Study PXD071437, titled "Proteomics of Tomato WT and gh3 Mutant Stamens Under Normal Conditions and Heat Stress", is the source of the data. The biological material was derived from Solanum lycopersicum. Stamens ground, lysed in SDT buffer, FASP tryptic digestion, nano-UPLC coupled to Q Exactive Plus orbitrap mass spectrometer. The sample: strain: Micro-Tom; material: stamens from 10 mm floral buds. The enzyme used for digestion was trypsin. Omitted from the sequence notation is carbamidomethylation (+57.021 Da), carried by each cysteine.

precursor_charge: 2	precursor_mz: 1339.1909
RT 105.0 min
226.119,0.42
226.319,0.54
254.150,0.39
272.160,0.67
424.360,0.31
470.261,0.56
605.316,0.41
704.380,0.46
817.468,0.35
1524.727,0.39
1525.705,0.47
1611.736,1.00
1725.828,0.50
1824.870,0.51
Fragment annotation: 254.150 is b3-H2O+, 272.160 is b3+, 470.261 is internal-PSSVV, 605.316 is y5+, 704.380 is y6+, 817.468 is y7+, 1524.727 is y13+, 1611.736 is y14+
Candidate: IASIPSSVVVLSSDNFDEIVLDETK
Match probability: 90%
Could also be: nothing close
PTMs: none
Chemical formula: C118H193N27O43
Monoisotopic mass: 2676.3746 Da
Error: -2.7 ppm
Share of listed intensity explained: 61%
Species: Solanum lycopersicum